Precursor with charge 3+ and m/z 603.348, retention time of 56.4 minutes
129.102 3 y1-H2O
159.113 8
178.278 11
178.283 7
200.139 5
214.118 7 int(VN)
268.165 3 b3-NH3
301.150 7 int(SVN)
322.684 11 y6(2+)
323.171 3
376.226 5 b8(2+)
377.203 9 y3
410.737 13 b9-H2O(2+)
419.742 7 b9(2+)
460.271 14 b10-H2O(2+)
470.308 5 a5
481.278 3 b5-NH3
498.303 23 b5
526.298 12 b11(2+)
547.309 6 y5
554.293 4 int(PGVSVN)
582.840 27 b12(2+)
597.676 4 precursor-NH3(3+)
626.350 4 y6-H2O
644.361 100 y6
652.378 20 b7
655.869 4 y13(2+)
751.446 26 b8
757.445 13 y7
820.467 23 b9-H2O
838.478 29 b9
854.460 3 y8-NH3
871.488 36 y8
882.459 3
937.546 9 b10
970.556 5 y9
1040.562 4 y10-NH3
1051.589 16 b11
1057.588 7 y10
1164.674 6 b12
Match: KGVNVPGVSVNLPGITEK
ID confidence: high
Chemical formula: C80H138N22O25
Theoretical neutral mass: 1807.0203 Da
Cleavages seen: 9 of 17
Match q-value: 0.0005
Measured neutral mass: 1807.022 Da
Order not shown by the fragments: K1-V5, P6-G7, G14-I15, T16-K18

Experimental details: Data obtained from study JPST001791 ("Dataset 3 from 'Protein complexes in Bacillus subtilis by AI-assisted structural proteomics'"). The sample analysed here came from Bacillus subtilis subsp. subtilis str. 168. Cells crosslinked in suspension with DSSO, lysed; soluble proteome fractionated by protein SEC into pools; tryptic digestion; crosslinked peptides enriched by SCX and separated by peptide SEC; Orbitrap Fusion Lumos or Q Exactive HF LC-MS/MS. Sample details: strain: 168; material: cells, soluble proteome; treatment: in-cell crosslinking with DSSO; extract: crosslinked peptides enriched by cation exchange and size exclusion chromatography. Digestion of the proteins employed trypsin. Source instrument: Orbitrap Fusion Lumos.